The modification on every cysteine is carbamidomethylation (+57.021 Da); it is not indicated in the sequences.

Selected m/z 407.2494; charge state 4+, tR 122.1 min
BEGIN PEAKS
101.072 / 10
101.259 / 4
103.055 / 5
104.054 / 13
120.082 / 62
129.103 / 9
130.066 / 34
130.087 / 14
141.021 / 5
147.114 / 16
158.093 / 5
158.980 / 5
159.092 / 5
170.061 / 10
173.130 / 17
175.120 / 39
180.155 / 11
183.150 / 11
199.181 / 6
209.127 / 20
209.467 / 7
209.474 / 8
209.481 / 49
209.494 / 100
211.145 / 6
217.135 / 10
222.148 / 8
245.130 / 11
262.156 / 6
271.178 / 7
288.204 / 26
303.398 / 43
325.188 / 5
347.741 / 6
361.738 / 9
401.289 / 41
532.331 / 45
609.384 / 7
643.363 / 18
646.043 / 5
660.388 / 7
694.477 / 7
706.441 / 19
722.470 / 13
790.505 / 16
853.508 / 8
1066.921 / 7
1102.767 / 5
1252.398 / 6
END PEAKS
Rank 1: KRIPNIPFQMLLR (firm, 99%)
Mods: none; Elemental formula: C75H128N22O16S; Monoisotopic mass: 1624.9599 Da; Share of listed intensity explained: 39%; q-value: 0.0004; Observed mass: 1624.968 Da; Order not shown by the fragments: K1-N5, P7-F8
Assignments: 101.072 -> Imm-Q | 104.054 -> Imm-M | 120.082 -> Imm-F | 158.093 -> y1-NH3 | 175.120 -> y1 | 271.178 -> y2-NH3 | 288.204 -> y2 | 325.188 -> internal-IPN | 361.738 -> b6²⁺ | 401.289 -> y3 | 532.331 -> y4 | 609.384 -> b5 | 643.363 -> y5-NH3 | 660.388 -> y5 | 694.477 -> a6 | 722.470 -> b6

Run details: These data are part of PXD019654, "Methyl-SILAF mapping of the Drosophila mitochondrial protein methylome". The specimen is from Drosophila melanogaster. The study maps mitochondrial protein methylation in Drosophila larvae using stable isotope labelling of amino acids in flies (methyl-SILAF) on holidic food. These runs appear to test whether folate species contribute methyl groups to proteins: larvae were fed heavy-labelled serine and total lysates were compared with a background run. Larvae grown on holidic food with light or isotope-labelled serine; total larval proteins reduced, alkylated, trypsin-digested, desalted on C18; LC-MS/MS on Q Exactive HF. The proteins had been digested by trypsin. Which fragmentation method? HCD.